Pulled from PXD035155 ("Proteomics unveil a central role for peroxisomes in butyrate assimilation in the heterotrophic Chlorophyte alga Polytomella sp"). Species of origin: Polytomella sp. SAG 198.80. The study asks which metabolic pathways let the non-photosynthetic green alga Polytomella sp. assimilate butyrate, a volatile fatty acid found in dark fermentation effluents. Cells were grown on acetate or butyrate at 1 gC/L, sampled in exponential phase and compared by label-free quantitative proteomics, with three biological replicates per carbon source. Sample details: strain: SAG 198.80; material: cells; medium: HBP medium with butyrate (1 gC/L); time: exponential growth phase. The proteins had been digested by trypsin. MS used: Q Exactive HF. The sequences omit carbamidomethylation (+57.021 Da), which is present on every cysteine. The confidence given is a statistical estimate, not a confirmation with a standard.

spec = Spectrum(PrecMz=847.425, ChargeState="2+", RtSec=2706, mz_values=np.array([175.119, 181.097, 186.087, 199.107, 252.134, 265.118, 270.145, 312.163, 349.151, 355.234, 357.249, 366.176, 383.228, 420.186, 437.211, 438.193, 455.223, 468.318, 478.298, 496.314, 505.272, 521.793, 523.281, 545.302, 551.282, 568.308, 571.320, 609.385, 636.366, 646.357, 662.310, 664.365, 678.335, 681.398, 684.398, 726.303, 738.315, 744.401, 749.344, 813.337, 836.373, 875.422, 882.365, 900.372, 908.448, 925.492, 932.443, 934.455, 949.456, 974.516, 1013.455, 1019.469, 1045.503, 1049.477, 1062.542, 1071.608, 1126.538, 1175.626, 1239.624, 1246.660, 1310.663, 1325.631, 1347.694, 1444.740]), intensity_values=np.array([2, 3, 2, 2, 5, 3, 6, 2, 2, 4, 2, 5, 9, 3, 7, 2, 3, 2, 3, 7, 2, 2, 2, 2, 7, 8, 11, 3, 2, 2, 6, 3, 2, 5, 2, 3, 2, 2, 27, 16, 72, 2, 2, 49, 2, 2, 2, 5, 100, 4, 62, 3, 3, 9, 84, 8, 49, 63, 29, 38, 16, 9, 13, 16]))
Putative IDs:
  ANPTALLLSSCMM[+15.9949]LR (prob. 55%)
  ANPTALLLSSCM[+15.9949]MLR (prob. 45%)
These differ only in where the modification sits.
Protein: Isopropylmalate dehydrogenase-like domain-containing protein (PPAR00522_LOCUS17778, A0A7S0VFD1) | Position in protein: 299-313 | Precursor neutral mass: 1692.835 Da
Fragment matches (best match): 175.12 = y1, 726.30 = y5, 813.34 = y6, 900.37 = y7, 1013.46 = y8, 1126.54 = y9, 1239.62 = y10, 1310.66 = y11, 186.09 = b2, 455.22 = b5, 568.31 = b6, 681.40 = b7, 662.31 = y5-CH4SO, 749.34 = y6-CH4SO, 836.37 = y7-CH4SO, 882.37 = y7-H2O, 949.46 = y8-CH4SO, 1062.54 = y9-CH4SO, 1175.63 = y10-CH4SO, 1246.66 = y11-CH4SO, 366.18 = b4-H2O, 437.21 = b5-H2O, 438.19 = b5-NH3, 551.28 = b6-NH3, 664.37 = b7-NH3, 252.13 = internal PTA-H2O, 270.15 = internal PTA, 383.23 = internal PTAL, 496.31 = internal PTALL